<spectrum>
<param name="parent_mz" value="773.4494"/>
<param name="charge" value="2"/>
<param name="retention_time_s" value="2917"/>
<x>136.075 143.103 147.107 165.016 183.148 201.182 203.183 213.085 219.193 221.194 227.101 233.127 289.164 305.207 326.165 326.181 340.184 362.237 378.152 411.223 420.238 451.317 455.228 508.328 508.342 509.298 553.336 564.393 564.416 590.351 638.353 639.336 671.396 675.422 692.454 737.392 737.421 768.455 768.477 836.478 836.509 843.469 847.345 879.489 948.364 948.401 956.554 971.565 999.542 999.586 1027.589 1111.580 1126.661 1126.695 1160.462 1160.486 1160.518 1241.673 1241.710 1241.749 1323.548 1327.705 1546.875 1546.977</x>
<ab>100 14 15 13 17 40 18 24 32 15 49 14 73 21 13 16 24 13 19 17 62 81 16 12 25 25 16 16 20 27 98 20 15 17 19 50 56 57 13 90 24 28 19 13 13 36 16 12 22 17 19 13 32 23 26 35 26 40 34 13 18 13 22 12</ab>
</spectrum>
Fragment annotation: {"289.16": "y(3) +GGR", "843.47": "y(9)", "956.55": "y(10) +L", "1027.59": "y(11) +A", "1126.66": "y(12) +V", "420.24": "b(1) +(+304.21)-D", "590.35": "b(3) +VA"}
Candidates, best first:
* (+304.21)-DVALALAALDGGR | strong
Calculated monoisotopic mass: 1544.8829 Da
Precursor mass error: +0.9 ppm
Share of listed intensity explained: 14%
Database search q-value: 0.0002
Protein's organism: Felis catus
Precursor neutral mass: 1544.884 Da
Order not fixed by the main ion series: A5-D10, G11-R13

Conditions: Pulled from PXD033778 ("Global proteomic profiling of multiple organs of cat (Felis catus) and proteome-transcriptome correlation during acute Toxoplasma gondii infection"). The specimen is from Felis catus. The sample: time: 7 days post-infection. The enzyme used for digestion was trypsin. Mass spectrometer used: TripleTOF 5600.